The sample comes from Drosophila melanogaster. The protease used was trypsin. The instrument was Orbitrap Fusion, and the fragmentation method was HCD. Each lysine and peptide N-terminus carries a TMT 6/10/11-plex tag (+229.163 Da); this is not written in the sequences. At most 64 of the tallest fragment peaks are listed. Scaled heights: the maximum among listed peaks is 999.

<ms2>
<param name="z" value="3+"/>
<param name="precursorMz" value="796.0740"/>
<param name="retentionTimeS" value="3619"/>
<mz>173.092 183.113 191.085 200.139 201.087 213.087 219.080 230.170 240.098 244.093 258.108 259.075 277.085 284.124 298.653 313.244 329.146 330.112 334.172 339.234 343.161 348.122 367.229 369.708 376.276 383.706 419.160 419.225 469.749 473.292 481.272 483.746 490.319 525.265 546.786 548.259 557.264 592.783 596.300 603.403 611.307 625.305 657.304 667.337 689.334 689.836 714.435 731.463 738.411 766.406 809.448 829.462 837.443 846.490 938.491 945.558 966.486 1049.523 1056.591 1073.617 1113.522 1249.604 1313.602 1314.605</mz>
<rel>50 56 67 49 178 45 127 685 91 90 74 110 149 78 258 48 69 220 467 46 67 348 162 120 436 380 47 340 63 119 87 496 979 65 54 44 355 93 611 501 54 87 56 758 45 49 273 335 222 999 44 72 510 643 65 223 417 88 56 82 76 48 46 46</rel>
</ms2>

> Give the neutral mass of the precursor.
It comes to 2385.200 Da, via (m/z − 1.00728) × 3.

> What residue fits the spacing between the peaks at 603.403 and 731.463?
Difference 128.060, in line with glutamine (Q) (residue mass 128.059).

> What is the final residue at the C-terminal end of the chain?
K (lysine).

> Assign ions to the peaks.
376.276 y(1), 490.319 y(2), 603.403 y(3), 731.463 y(4), 846.490 y(5), 945.558 y(6), 1073.617 y(7), 367.229 b(1), 481.272 b(2), 596.300 b(3), 298.653 b(3)^2, 667.337 b(4), 334.172 b(4)^2, 766.406 b(5), 383.706 b(5)^2, 837.443 b(6), 419.225 b(6)^2, 966.486 b(7), 483.746 b(7)^2, 1113.522 b(8), 557.264 b(8)^2, 592.783 b(9)^2, 1313.602 b(10), 657.304 b(10)^2, 473.292 y(2)-NH3, 714.435 y(4)-NH3, 829.462 y(5)-NH3, 1056.591 y(7)-NH3, 1049.523 b(8)-CH4SO, 548.259 b(8)-H2O^2, 1249.604 b(10)-CH4SO, 339.234 a(1), 738.411 a(5), 809.448 a(6), 938.491 a(7), 173.092 int AE-CO, 191.085 int M[Oxidation]A-CO, 201.087 int AE, 219.080 int M[Oxidation]A, 240.098 int EQ-H2O, 244.093 int DQ, 258.108 int EQ, 259.075 int EM[Oxidation]-H2O, 277.085 int EM[Oxidation], 329.146 int AEQ, 330.112 int AEM[Oxidation]-H2O, 343.161 int QVD, 348.122 int AEM[Oxidation], 419.160 int AEM[Oxidation]A, 230.170 intact tag, 1314.605 b(10) isotope

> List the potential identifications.
HNDAVAEM[Oxidation]AEQVDQLNK
How sure: 0.99
Other candidates: n/a

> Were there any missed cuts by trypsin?
The peptide contains none.

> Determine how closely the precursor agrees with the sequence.
The theoretical value, m/z 796.0739, yields a relative error of +0.1 ppm.

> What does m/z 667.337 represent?
That's b(4) at m/z 667.337, in other words the first 4 residues (HNDA), charge 1+.

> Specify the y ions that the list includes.
y1, y2, y3, y4, y5, y6 and y7.